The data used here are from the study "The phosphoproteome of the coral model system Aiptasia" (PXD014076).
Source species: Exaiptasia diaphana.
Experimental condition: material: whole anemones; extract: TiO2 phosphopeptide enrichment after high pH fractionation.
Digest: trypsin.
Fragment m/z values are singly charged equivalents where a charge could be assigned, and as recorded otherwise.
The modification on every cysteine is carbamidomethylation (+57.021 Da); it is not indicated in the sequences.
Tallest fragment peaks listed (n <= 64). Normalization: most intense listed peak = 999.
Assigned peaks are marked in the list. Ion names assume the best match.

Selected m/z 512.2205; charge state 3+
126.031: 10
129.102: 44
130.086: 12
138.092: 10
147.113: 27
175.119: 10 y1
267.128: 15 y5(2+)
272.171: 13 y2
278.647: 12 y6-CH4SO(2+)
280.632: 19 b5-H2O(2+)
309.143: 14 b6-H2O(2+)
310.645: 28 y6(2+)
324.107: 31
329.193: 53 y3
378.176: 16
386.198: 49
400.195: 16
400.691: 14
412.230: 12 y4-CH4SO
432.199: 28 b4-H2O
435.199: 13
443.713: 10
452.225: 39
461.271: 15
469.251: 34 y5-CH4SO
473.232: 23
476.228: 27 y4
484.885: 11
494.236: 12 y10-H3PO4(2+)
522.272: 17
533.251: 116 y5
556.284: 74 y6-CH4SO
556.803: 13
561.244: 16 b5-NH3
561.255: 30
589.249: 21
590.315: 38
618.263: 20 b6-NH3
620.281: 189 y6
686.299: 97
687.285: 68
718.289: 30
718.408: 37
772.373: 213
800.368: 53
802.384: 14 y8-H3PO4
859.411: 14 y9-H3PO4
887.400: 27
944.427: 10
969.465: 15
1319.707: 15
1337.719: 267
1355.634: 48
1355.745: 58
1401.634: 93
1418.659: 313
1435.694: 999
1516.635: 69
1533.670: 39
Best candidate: QPSHQGS[Phospho]ISGM[Oxidation]GPR
Est. probability: 99%
Precursor error: +0.1 ppm
Cleavages seen: 6 of 13
Residues whose order the peaks leave open: Q1-I8